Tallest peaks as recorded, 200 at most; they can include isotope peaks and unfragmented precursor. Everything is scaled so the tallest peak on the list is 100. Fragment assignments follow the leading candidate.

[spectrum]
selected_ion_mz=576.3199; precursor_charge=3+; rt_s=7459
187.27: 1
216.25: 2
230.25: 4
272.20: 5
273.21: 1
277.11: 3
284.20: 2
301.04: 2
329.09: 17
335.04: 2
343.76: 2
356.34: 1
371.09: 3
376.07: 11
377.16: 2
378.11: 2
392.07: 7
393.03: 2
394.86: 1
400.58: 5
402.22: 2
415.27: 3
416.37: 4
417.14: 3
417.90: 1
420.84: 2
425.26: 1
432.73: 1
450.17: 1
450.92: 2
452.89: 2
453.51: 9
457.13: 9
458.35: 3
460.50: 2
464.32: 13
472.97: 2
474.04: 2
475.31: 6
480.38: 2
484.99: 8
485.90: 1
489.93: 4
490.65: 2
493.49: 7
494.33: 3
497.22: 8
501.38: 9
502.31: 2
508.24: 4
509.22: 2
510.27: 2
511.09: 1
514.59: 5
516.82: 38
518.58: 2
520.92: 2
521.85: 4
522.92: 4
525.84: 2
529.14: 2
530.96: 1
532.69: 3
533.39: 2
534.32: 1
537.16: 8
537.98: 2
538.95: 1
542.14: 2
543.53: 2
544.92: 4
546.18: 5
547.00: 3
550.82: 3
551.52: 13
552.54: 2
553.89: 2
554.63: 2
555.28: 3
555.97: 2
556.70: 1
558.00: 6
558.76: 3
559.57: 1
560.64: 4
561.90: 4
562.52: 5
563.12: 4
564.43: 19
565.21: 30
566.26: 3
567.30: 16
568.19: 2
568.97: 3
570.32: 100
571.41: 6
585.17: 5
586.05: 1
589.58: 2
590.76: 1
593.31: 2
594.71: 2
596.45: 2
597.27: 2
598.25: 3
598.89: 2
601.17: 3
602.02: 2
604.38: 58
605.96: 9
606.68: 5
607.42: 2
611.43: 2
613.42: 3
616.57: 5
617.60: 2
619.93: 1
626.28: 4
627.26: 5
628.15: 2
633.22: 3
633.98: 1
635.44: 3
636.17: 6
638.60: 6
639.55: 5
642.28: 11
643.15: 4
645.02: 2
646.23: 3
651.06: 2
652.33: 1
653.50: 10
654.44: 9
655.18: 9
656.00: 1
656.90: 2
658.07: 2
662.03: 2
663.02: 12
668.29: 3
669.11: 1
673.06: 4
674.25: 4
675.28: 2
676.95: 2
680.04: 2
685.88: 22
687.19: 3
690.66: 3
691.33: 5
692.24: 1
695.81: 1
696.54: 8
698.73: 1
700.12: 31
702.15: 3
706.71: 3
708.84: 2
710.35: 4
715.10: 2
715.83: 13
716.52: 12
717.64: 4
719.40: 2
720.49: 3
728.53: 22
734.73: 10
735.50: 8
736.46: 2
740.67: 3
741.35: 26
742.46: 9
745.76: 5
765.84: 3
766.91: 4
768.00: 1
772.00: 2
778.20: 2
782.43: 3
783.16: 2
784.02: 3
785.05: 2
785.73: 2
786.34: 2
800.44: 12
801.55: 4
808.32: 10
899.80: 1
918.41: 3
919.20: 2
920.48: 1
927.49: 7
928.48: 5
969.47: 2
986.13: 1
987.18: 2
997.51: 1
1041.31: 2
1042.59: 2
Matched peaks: 570.32 precursor-H2O+++, 700.12 b10++, 741.35 b5, 728.53 b11++, 329.09 y3, 567.30 y5-H2O, 464.32 b6++, 800.44 y7, 642.28 b4, 742.46 b5 M+1, 457.13 y4, 927.49 b6, 585.17 y5, 928.48 b6 M+1, 801.55 y7 M+1, 643.15 b4 M+1, 568.19 y5-H2O M+1, 586.05 y5 M+1
Top candidate: [TMT6plex]-GILEVWNTQQGPR
Conf.: 0.99
PTMs: a TMT 6/10/11-plex tag on the N-terminus | Molecular formula: C74[13C]4H124N21[15N]O22 | Monoisotopic mass: 1725.9365 Da | Precursor mass error: +0.8 ppm | Explained intensity: 28% | Bonds covered: 7 of 12 | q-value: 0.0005 | Species: Mus musculus | Observed mass: 1725.938 Da

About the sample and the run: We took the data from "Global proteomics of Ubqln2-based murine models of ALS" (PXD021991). Organisms in this study: Homo sapiens and Mus musculus. Digestion was done with trypsin. The fragmentation method was CID. Expect fragment mass errors of up to 0.5 m/z.